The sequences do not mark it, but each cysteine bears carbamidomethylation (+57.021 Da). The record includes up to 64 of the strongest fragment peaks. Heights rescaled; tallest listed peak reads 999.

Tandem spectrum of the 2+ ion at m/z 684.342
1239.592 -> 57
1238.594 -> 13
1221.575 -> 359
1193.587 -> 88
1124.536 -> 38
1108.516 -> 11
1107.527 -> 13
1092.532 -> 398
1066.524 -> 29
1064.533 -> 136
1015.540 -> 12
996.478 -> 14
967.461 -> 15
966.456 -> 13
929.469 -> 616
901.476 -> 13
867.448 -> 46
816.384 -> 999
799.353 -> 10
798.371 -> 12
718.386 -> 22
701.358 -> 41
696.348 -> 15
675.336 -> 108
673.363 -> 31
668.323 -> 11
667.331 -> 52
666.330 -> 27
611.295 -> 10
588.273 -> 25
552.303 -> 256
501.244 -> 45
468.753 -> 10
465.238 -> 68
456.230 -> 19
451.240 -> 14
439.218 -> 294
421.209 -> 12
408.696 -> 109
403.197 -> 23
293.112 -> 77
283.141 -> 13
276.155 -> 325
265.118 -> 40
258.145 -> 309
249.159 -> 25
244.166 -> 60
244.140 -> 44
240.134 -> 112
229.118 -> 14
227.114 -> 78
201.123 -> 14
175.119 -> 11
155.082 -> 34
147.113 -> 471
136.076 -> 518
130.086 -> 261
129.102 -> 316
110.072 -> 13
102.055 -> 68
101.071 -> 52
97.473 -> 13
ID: SRQESLDIYEK
How sure: near certain
Modified residues: none
Chemical formula: C58H94N16O22
Calculated mass: 1366.6729 Da
Bond coverage: 8 of 10
Source protein: Aspartyl-tRNA amidotransferase subunit B (LMG27198_31660, A0A9W6GWK4)
Residues: 67-77
Order taken from the database: S1-R2, Q3-E4
Annotation: y1 (147.113) | y2 (276.155) | y3 (439.218) | y4 (552.303) | y5 (667.331) | y7 (867.448) | y9 (1124.536) | b2 (244.140) | b4 (501.244) | b5 (588.273) | b6 (701.358) | b7 (816.384) | b7^2 (408.696) | b8 (929.469) | b8^2 (465.238) | b9 (1092.532) | b10 (1221.575) | b10^2 (611.295) | y1-18 (129.102) | y1-17 (130.086) | y2-18 (258.145) | y3-18 (421.209) | y9-17 (1107.527) | b2-17 (227.114) | b7-18 (798.371) | b7-17 (799.353) | b8-18^2 (456.230) | a6 (673.363) | a8 (901.476) | a9 (1064.533) | a10 (1193.587) | parent-18^2 (675.336) | SL internal (201.123) | LD internal (229.118) | YE-28 internal (265.118) | YE internal (293.112) | imm Q (101.071) | imm E (102.055) | imm Y (136.076)

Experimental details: The sample comes from Methylocystis hydrogenophila. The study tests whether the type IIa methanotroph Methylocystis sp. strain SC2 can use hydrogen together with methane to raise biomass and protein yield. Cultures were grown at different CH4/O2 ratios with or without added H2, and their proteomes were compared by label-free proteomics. Sample conditions: strain: SC2; material: cells. Proteolysis: trypsin. What were the spectra measured on? Q Exactive.